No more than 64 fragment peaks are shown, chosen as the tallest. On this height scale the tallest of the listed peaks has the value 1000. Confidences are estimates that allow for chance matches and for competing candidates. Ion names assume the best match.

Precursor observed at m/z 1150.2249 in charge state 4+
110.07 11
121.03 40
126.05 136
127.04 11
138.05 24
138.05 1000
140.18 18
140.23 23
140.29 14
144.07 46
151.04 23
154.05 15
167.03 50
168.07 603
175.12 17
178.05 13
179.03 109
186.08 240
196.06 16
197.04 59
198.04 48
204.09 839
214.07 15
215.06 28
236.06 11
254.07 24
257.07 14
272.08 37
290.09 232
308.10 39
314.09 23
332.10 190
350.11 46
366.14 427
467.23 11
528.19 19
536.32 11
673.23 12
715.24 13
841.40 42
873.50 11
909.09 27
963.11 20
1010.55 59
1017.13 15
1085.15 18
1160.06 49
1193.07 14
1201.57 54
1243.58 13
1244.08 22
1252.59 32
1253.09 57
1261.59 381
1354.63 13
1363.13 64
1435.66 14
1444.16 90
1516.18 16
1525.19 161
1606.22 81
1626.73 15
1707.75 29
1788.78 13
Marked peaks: 110.07 [immonium H]; 138.05 [ox HexNAc fragment]; 144.07 [ox HexNAc fragment]; 168.07 [ox HexNAc-2H2O]; 175.12 [y1]; 186.08 [ox HexNAc-H2O]; 204.09 [ox HexNAc]; 290.09 [ox NeuGc-H2O]; 308.10 [ox NeuGc]; 366.14 [ox HexHexNAc]; 467.23 [b4]; 528.19 [ox Hex2HexNAc]; 536.32 [y4]; 841.40 [Y1^3]; 873.50 [y7]; 909.09 [Y2^3]; 963.11 [Y3^3]; 1010.55 [y8]; 1017.13 [Y4^3]; 1160.06 [Y0^2]; 1261.59 [Y1^2]; 1363.13 [Y2^2]; 1444.16 [Y3^2]; 1525.19 [Y4^2]; 1606.22 [Y5^2]
Candidates, best first:
  HSIEHFNN[Glycan:HexNAc5Hex4NeuGc2]NTDHSHLFTLR isolated at M+1 [90%]
Elemental formula: C187H286N40O94; Calculated monoisotopic mass: 4595.8829 Da; Matched intensity: 77%; Backbone bonds with an ion: 5 of 18; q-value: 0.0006; Protein: Kininogen-1 (Kng1, O08677); Organism: Mus musculus; Observed mass: 4596.870 Da (M+1 peak); Order not shown by the fragments: H1-E4, H5-D11, S13-L15, F16-L18

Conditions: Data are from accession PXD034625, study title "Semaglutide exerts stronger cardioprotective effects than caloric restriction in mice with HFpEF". Source species: Mus musculus. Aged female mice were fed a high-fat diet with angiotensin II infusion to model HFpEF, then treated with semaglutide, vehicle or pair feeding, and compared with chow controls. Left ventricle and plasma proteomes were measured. Recorded for this sample: material: blood plasma. The peptides result from digestion with trypsin. Tandem mass spectra were obtained by HCD.